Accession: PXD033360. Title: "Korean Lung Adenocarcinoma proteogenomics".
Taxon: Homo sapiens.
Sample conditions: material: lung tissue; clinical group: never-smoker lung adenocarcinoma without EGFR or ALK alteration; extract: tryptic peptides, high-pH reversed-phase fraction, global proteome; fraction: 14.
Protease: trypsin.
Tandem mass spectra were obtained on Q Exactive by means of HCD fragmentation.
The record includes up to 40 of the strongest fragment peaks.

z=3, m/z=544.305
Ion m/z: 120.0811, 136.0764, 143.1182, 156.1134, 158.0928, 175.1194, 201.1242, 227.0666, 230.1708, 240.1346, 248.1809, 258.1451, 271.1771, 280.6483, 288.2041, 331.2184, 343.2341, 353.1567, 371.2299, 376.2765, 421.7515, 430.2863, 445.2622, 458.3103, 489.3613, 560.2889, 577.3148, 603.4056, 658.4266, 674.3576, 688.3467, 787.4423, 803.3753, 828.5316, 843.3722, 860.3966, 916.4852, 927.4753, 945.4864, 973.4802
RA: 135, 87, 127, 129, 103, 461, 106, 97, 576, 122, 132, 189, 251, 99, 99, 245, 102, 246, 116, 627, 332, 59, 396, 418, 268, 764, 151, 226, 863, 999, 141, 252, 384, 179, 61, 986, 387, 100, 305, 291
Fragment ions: 175.1194 -> y1 +R, 288.2041 -> y2 +L, 458.3103 -> y4 +GI, 658.4266 -> y6 +IS, 828.5316 -> y8 +GL, 331.2184 -> b1 +(+229.16)-T, 445.2622 -> b2 +N, 560.2889 -> b3 +D, 688.3467 -> b4 +Q, 803.3753 -> b5 +D, 860.3966 -> b6 +G, 973.4802 -> b7 +L, 158.0928 -> y1-NH3, 271.1771 -> y2-NH3, 843.3722 -> b6-NH3, 945.4864 -> a7, 201.1242 -> internal-IS, 240.1346 -> internal-ISG-H2O, 258.1451 -> internal-ISG, 371.2299 -> internal-GLIS, 230.1708 -> intact tag
Ranking: {"(+229.16)-TNDQDGLISGILR": "near certain"}
Elemental formula: C66[13C]4H120N19[15N]O24 | Calculated monoisotopic mass: 1629.8889 Da | Intensity explained: 61% | Cleavages seen: 10 of 12 | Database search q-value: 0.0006 | Protein match: TBC1 domain family member 15 (TBC1D15, Q8TC07) | Position in protein: 27-39